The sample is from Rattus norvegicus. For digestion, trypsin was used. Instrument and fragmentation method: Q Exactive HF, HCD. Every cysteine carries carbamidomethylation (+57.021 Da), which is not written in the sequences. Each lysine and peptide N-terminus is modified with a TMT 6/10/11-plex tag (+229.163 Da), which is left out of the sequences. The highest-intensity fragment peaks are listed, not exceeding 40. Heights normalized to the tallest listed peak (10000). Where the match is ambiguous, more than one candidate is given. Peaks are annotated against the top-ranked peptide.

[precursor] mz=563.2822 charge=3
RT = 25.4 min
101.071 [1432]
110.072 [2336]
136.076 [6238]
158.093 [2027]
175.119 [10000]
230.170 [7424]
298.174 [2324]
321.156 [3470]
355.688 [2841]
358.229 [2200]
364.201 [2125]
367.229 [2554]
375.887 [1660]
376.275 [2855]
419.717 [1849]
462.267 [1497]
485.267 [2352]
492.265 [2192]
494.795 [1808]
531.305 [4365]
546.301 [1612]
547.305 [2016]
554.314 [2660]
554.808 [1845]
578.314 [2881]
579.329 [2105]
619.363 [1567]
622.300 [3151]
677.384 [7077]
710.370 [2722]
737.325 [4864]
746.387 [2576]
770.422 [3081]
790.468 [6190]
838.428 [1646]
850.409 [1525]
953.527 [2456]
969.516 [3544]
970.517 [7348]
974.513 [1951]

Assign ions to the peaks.
- 101.071: immonium Q
- 110.072: immonium H
- 158.093: y1-NH3
- 175.119: y1
- 230.170: whole tag
- 298.174: b3^2
- 355.688: b4^2
- 367.229: b1
- 419.717: b5^2
- 462.267: y4
- 622.300: y5
- 710.370: b4
- 737.325: y6
- 838.428: b5
- 850.409: y7

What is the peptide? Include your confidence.
HLDDQLDCSSLR
Confidence in the match: 99%

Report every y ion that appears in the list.
y1, y4, y5, y6 and y7.